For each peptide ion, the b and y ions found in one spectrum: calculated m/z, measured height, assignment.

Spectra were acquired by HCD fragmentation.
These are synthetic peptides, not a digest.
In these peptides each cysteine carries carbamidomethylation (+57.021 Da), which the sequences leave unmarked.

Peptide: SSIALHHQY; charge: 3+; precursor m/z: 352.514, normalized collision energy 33
175.071 [0.24] b2+
182.081 [0.31] y1+
288.155 [0.03] b3+
292.632 [0.09] y4++
310.140 [0.18] y2+
349.174 [0.11] y5++
384.693 [0.14] y6++
441.235 [0.08] y7++
447.199 [1.00] y3+
584.258 [0.48] y4+
697.342 [0.13] y5+
768.379 [0.44] y6+

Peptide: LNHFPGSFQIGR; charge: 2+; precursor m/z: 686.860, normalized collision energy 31
175.119 [0.03] y1+
232.140 [0.04] y2+
365.193 [0.34] b3+
431.233 [0.02] y8++
504.767 [0.02] y9++
512.262 [0.08] b4+
573.296 [0.05] y10++
630.318 [0.03] y11++
764.405 [0.04] y7+
861.458 [1.00] y8+
1008.526 [0.19] y9+
1145.585 [0.03] y10+

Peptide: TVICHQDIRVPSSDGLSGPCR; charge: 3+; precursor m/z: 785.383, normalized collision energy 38
175.119 [0.32] y1+
201.123 [0.96] b2+
314.207 [0.05] b3+
432.202 [0.05] y3+
489.224 [0.11] y4+
562.287 [0.10] b9++
576.256 [0.20] y5+
611.297 [0.03] b5+
689.340 [0.03] y6+
694.341 [0.13] y13++
746.361 [0.97] y7+
750.883 [1.00] y14++
808.396 [0.18] y15++
854.383 [0.04] b7+
861.388 [0.04] y8+
872.426 [0.16] y16++
940.955 [0.20] y17++
948.420 [0.05] y9+
1020.971 [0.22] y18++
1077.513 [0.14] y19++
1132.505 [0.36] y11+
1231.574 [0.08] y12+

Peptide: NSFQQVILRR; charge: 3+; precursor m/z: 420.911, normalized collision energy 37
175.119 [1.00] y1+
202.082 [0.14] b2+
222.656 [0.05] y3++
279.198 [0.19] y4++
328.732 [0.20] y5++
331.220 [0.06] y2+
349.151 [0.02] b3+
392.761 [0.54] y6++
444.304 [0.12] y3+
456.791 [0.76] y7++
530.325 [0.48] y8++
557.388 [0.18] y4+
573.841 [0.31] y9++
656.457 [0.13] y5+
784.515 [0.08] y6+

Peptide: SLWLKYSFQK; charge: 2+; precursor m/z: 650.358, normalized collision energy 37
147.113 [0.34] y1+
201.123 [0.44] b2+
275.171 [0.22] y2+
387.203 [0.78] b3+
400.719 [0.06] y6++
422.240 [0.30] y3+
457.261 [0.01] y7++
500.287 [0.13] b4+
509.272 [0.56] y4+
550.300 [0.19] y8++
606.842 [0.01] y9++
672.335 [1.00] y5+
791.445 [0.11] b6+
800.430 [0.97] y6+
878.477 [0.09] b7+
913.514 [0.71] y7+
1025.546 [0.03] b8+
1099.594 [0.37] y8+

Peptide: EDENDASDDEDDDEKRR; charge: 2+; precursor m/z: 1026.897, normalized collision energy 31
175.119 [0.22] y1+
245.077 [0.05] b2+
459.315 [0.09] y3+
531.744 [0.12] y8++
588.358 [0.22] y4+
589.258 [0.40] y9++
603.189 [0.04] b5+
674.226 [0.05] b6+
690.287 [0.10] y11++
703.385 [0.27] y5+
725.806 [1.00] y12++
783.319 [0.11] y13++
818.411 [0.17] y6+
840.341 [0.18] y14++
876.285 [0.07] b8+
904.862 [0.66] y15++
962.375 [0.15] y16++
991.312 [0.07] b9+
1062.481 [0.19] y8+
1177.508 [0.11] y9+
1878.674 [0.08] b16+

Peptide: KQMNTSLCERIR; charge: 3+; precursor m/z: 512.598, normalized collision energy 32
175.119 [0.11] y1+
222.656 [0.02] y3++
257.161 [0.04] b2+
288.203 [0.02] y2+
367.192 [0.01] y5++
388.201 [0.01] b3+
423.734 [0.01] y6++
444.304 [0.03] y3+
467.250 [0.05] y7++
517.774 [0.06] y8++
574.796 [0.23] y9++
624.795 [0.01] b10++
640.316 [1.00] y10++
681.337 [0.02] b11++
690.324 [0.02] b6+
704.345 [0.93] y11++
733.377 [0.02] y5+